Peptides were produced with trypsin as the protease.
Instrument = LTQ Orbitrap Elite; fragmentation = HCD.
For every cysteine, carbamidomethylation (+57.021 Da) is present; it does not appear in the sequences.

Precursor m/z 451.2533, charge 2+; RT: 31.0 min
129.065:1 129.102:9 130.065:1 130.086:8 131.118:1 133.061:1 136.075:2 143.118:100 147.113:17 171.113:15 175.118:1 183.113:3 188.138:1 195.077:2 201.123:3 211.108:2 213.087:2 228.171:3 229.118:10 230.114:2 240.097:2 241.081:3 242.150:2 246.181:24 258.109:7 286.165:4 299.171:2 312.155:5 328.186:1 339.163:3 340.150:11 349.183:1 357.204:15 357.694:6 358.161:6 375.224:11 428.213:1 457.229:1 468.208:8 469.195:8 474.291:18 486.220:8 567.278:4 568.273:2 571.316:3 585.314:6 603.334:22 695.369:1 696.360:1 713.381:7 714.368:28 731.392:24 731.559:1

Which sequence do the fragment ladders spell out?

The precursor appears at m/z 451.2533 with charge 2+; its neutral mass is 900.492 Da.

y ions in order from the C-terminus, measured from water plus a proton (19.018):
y1 147.113: +128.095 = K
y2 246.181: +99.068 = V
y3 375.224: +129.043 = E
y4 474.291: +99.067 = V
y5 603.334: +129.043 = E
y6 731.392: +128.058 = Q
Step from the last y ion to MH+: 170.11 = maybe A + V, or G + L/I; order not shown

b series read N-terminus first; origin at a proton (1.007):
b2 171.113: +170.106 = maybe A + V, or G + L/I; order not shown
b3 299.171: +128.058 = Q
b4 428.213: +129.042 = E

From these steps alone: {170.106}QEVEVK.

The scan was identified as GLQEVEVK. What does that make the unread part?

GL accounts for the 170.106 gap (calc. 170.106).
The peptide's calculated mass is 900.492 Da.

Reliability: 99%
Annotated peaks:
147.113 → y1
246.181 → y2
375.224 → y3
474.291 → y4
603.334 → y5
731.392 → y6
171.113 → b2
299.171 → b3
428.213 → b4
129.102 → y1-18
130.086 → y1-17
228.171 → y2-18
713.381 → y6-18
714.368 → y6-17
143.118 → a2
201.123 → internal EV-28
211.108 → internal EV-18
229.118 → internal EV
230.114 → internal QE-28
240.097 → internal QE-18
242.150 → internal LQ
258.109 → internal QE
328.186 → internal VEV
340.150 → internal EVE-18
358.161 → internal EVE
457.229 → internal EVEV
486.220 → internal QEVE